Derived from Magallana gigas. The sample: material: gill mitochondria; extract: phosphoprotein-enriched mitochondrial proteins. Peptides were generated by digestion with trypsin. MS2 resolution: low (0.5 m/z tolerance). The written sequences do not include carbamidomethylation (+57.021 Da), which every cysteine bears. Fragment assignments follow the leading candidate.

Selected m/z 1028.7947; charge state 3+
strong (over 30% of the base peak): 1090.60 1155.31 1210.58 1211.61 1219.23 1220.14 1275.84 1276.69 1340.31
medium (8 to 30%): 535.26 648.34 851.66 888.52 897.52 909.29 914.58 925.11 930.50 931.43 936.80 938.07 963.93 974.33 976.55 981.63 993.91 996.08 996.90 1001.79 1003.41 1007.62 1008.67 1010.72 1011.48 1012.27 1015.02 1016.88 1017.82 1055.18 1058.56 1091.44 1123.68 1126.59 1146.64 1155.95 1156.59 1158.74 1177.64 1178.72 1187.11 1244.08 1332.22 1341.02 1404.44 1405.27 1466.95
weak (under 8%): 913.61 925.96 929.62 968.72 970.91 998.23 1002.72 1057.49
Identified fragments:
535.26	b4
648.34	b5
851.66	y13 2+
925.11	y14 2+
929.62	y7
963.93	b15 2+
976.55	b8
981.63	y15 2+
1055.18	y16 2+
1057.49	y8
1090.60	y17 2+
1155.31	y18 2+
1158.74	y9
1210.58	b19 2+
1219.23	y19 2+
1275.84	y20 2+
1340.31	y21 2+
1404.44	y22 2+
Match: YNQEIQEAM(ox)IFENHYTQYTM(ox)ETLR [confident, 99%]
Elemental formula: C134H198N34O46S2
Calculated mass: 3083.3641 Da
Share of listed intensity explained: 41%
From protein: Alpha-actinin, sarcomeric (CGI_10003110, K1RH58)
Residues: 679-702